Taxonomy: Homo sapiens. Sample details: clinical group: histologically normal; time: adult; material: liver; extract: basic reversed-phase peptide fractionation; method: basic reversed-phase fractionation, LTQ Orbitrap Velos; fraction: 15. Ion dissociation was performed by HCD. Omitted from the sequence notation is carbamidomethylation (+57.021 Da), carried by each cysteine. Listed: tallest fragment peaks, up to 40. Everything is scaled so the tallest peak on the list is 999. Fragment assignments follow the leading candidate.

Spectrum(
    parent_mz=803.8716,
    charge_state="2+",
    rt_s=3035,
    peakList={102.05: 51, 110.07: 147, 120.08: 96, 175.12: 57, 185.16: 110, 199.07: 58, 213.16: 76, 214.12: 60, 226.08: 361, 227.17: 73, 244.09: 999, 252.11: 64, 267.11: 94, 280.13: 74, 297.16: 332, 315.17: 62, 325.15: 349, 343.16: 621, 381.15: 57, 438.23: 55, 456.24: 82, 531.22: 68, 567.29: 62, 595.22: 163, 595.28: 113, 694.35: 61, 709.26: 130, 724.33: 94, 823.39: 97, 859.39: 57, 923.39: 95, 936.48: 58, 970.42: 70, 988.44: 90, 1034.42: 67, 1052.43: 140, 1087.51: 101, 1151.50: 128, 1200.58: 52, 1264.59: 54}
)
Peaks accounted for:
102.05,a1
110.07,immonium H
185.16,int(VL-CO)
213.16,int(VL)
214.12,int(NV)
226.08,b2-H2O
244.09,b2
252.11,int(NH)
267.11,int(HE)
315.17,a3
325.15,b3-H2O
343.16,b3
381.15,int(NHE)
438.23,b4-H2O
456.24,b4
531.22,y4-CH4SO
595.22,y4
709.26,y5
859.39,y7-CH4SO
923.39,y7
988.44,y8-CH4SO
1034.42,y8-H2O
1052.43,y8
1087.51,y9-CH4SO
1151.50,y9
1200.58,y10-CH4SO
1264.59,y10
Candidates:
1) ENVLVETLNHEM[Oxidation]Y [confident, 99%]
Precursor mass error: -3.6 ppm; Explained intensity: 78%; Bonds covered: 7 of 12; Taxon: Homo sapiens; Observed mass: 1605.729 Da; Residues the ladder does not order: E1-N2, T7-L8, H10-Y13